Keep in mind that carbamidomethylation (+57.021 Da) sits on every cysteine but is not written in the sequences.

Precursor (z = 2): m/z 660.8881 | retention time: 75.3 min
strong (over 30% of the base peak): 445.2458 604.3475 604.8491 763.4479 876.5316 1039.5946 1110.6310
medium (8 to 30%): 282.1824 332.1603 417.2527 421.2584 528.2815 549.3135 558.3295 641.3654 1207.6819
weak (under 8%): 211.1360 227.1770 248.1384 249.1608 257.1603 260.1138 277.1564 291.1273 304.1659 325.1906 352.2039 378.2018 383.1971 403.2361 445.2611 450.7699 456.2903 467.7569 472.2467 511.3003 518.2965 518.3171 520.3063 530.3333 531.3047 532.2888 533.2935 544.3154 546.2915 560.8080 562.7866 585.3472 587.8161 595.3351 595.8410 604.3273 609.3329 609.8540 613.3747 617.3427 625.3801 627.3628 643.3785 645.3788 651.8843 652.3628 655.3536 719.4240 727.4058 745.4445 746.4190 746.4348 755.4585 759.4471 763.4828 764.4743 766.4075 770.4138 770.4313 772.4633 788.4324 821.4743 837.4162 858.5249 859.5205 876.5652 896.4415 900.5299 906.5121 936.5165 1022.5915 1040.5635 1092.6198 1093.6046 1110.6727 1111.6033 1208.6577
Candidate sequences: {"LPAYLTIQFVR": "very strong"}
Modifications: none; Calculated mass: 1319.7602 Da; Mass error: +1.1 ppm; Bond coverage: 7 of 10
Peaks accounted for: 249.1608 is internal YL-CO, 257.1603 is y2-NH3, 277.1564 is internal YL, 282.1824 is b3, 332.1603 is internal PAY, 378.2018 is internal YLT, 417.2527 is a4, 421.2584 is y3, 445.2458 is b4, 511.3003 is y8-H2O++, 520.3063 is y8++, 530.3333 is a5, 531.3047 is y4-H2O, 532.2888 is y4-NH3, 546.2915 is internal PAYLT, 549.3135 is y4, 558.3295 is b5, 595.3351 is y10-H2O++, 604.3475 is y10++, 604.8491 is y10++ isotope, 641.3654 is b6-H2O, 645.3788 is y5-NH3, 651.8843 is p-H2O++, 745.4445 is y6-H2O, 746.4190 is y6-NH3, 763.4479 is y6, 772.4633 is b7, 858.5249 is y7-H2O, 876.5316 is y7, 900.5299 is b8, 1039.5946 is y8, 1092.6198 is y9-H2O, 1093.6046 is y9-NH3, 1110.6310 is y9, 1207.6819 is y10

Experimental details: Sample organism: Adineta vaga. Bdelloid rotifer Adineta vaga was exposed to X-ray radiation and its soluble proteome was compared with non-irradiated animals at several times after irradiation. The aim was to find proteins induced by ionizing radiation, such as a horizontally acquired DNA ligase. Digestion enzyme: trypsin. Instrument used: timsTOF Pro.